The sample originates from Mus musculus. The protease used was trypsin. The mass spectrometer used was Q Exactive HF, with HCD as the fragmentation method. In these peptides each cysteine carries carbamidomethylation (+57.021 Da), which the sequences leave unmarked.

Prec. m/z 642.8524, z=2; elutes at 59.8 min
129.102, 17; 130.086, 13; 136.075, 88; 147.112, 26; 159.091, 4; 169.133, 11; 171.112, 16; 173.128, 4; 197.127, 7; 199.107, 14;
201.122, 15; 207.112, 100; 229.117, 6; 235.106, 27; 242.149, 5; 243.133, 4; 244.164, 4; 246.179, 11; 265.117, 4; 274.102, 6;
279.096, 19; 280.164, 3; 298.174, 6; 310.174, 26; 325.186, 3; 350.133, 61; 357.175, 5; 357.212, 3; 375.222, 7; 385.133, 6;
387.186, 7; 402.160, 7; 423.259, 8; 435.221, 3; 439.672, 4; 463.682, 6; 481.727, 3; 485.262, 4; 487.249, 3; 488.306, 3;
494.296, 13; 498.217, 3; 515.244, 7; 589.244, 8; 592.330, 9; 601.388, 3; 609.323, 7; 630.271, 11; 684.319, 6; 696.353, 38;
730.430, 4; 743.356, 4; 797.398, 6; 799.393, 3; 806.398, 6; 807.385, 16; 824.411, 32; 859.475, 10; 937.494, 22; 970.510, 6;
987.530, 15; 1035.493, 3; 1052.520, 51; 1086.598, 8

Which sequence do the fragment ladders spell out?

Neutral mass 1283.690 Da (precursor m/z 642.8524, 2+).

y series | from C-terminus | start H2O + H+ (19.018):
y1 147.112: +128.094 = K
y2 246.179: +99.067 = V
y3 375.222: +129.043 = E
y4 488.306: +113.084 = L/I
y5 601.388: +113.082 = L/I
y6 730.430: +129.042 = E
y7 859.475: +129.045 = E
y8 987.530: +128.055 = Q
y9 1086.598: +99.068 = V
Gap between the last y ion and the whole peptide (MH+): 198.10 = a gap (could be P + T, in either order)

b ladder, read from the N-terminal end, beginning with a proton (1.007):
b2 199.107: +198.100 = a gap (could be P + T, in either order)
b3 298.174: +99.067 = V
b ion 684.319: +386.145 = a gap (residues unknown)
b ion 797.398: +113.079 = L/I

Reading, N- to C-terminus: <198.100>VQEELLEVK (unresolved stretches are given as masses). Each L may be isoleucine.

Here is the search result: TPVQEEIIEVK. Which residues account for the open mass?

- TP: calculated 198.100, observed 198.100
Its calculated mass is 1283.697 Da, and the precursor gives 1283.690.

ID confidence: 0.99
Fragment assignments: 129.102 (y1-H2O+), 130.086 (y1-NH3+), 147.112 (y1+), 171.112 (a2+), 199.107 (b2+), 246.179 (y2+), 280.164 (b3-H2O+), 298.174 (b3+), 325.186 (internal-PVQ), 357.175 (internal-VQE), 357.212 (y3-H2O+), 375.222 (y3+), 485.262 (y8-H2O++), 488.306 (y4+), 592.330 (y10++), 601.388 (y5+), 684.319 (b6+), 730.430 (y6+), 797.398 (b7+), 859.475 (y7+), 970.510 (y8-NH3+), 987.530 (y8+), 1086.598 (y9+)
Further peaks fit a co-eluting peptide: AYDLQSDAIYK (2+), giving 235.106 (b2+), 310.174 (y2+), 350.133 (b3+), 423.259 (y3+), 494.296 (y4+), 609.323 (y5+), 696.353 (y6+), 824.411 (y7+), 937.494 (y8+), 1052.520 (y9+)